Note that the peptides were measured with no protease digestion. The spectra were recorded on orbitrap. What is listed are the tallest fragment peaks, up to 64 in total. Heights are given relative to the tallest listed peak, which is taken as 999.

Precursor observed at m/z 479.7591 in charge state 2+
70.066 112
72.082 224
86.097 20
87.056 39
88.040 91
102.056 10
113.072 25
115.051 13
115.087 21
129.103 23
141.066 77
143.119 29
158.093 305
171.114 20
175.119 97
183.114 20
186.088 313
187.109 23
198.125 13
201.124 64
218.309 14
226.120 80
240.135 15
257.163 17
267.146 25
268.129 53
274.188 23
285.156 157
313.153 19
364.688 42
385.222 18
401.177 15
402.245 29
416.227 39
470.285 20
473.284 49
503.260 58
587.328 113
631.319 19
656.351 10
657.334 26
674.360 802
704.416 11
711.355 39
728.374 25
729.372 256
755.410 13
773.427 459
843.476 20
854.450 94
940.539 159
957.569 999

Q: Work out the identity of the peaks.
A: {"y1+": 175.119, "y2+": 274.188, "y3+": 402.245, "y4+": 473.284, "y5+": 587.328, "y6+": 674.360, "y7+": 773.427, "b2+": 186.088, "b3+": 285.156, "y3-NH3+": 385.222, "y6-H2O+": 656.351, "y6-NH3+": 657.334, "b3-H2O+": 267.146, "b3-NH3+": 268.129, "a1+": 87.056, "a2+": 158.093, "a3+": 257.163, "internal AV-CO": 143.119, "internal AV": 171.114, "internal VS": 187.109, "internal SNAQ": 401.177, "imm(V)": 72.082}

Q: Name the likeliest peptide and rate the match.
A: NAVSNAQVR
Estimated confidence: 0.99
Could also be: none in contention

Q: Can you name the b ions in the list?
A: b2 and b3.

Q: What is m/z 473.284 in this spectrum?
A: m/z 473.284, ion y4+, the last 4 residues (AQVR), charge 1+.

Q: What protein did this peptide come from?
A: Transmembrane protein 50B (TMEM50B, P56557), residues 73 to 81.

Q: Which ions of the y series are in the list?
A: y1, y2, y3, y4, y5, y6 and y7.